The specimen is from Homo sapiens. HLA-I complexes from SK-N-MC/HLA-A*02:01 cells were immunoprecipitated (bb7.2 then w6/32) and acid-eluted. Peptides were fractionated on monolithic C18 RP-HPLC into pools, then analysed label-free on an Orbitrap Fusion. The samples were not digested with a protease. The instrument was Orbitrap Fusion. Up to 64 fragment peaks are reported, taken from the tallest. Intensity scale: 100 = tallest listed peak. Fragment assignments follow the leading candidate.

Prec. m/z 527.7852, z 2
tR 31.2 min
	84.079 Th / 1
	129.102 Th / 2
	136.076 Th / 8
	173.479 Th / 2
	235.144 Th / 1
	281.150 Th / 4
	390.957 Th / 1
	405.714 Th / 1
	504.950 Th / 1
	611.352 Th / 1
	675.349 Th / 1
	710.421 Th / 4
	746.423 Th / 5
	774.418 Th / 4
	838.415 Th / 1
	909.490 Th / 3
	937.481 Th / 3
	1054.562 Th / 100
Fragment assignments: {"y(2)+ +YV": 281.150, "b(6)+": 675.349, "b(7)+ +V": 774.418, "b(8)+ +Y": 937.481, "b(6)-CH4SO+": 611.352, "b(7)-CH4SO+": 710.421, "a(7)+": 746.423, "a(8)+": 909.490, "p+": 1054.562, "Y immonium": 136.076}
Sequences that fit:
1. KM(+15.99)KDGVVYV (confidence 90%)
Mods: oxidation on M2 | Theoretical neutral mass: 1053.5529 Da | Bond coverage: 3 of 8 | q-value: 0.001 | Protein: AMP deaminase 1 (AMPD1, P23109) | Location: 209-217 | Residues whose order the peaks leave open: K1-V6